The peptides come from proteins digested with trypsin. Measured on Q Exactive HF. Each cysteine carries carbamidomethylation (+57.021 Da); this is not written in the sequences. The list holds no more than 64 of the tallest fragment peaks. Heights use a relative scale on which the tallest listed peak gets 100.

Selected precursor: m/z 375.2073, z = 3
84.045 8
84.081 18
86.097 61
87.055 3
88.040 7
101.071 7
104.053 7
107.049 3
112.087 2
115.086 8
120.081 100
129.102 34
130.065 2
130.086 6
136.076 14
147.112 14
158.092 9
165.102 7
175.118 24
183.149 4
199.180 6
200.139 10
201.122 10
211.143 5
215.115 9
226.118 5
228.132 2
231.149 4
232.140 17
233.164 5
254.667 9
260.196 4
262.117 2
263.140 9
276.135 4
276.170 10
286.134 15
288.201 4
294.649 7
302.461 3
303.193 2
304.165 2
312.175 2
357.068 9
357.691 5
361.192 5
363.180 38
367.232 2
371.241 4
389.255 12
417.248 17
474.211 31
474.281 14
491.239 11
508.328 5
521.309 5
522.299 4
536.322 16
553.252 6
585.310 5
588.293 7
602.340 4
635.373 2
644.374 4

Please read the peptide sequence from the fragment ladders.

Neutral mass 1122.600 Da (precursor m/z 375.2073, 3+).

y series, C-terminal residue first, counted from water plus a proton (19.018):
y1 175.118: +156.100 = R
y2 232.140: +57.022 = G
y3 363.180: +131.040 = M
y4 491.239: +128.059 = Q
y5 588.293: +97.054 = P
Subtract the last y ion from the whole peptide (MH+): 535.31 = residues left unassigned

b fragments, read from the N-terminus, starting with one proton (1.007):
b2 276.170: +275.163 = a gap that could be F + K
b3 389.255: +113.085 = L/I
b4 536.322: +147.067 = F

Reading, N- to C-terminus: {275.163}LFPQMGR (unresolved stretches are given as masses). Read L as L or I.

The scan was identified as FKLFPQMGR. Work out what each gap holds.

The gap of 275.163 is FK, calculated 275.163.
Its calculated mass is 1122.601 Da, and the precursor gives 1122.600.

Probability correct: 99%
Peaks accounted for: y1 175.118 | y2 232.140 | y3 363.180 | y4 491.239 | y5 588.293 | y5^2 294.649 | b2 276.170 | b3 389.255 | b4 536.322 | y1-NH3 158.092 | y2-NH3 215.115 | y4-NH3 474.211 | y5-NH3^2 286.134 | b3-H2O 371.241 | a4 508.328 | internal PQ 226.118 | Imm-Q-NH3 84.045 | Imm-K-NH3 84.081 | Imm-L/I 86.097 | Imm-Q 101.071 | Imm-M 104.053 | Imm-R-NH3 112.087 | Imm-F 120.081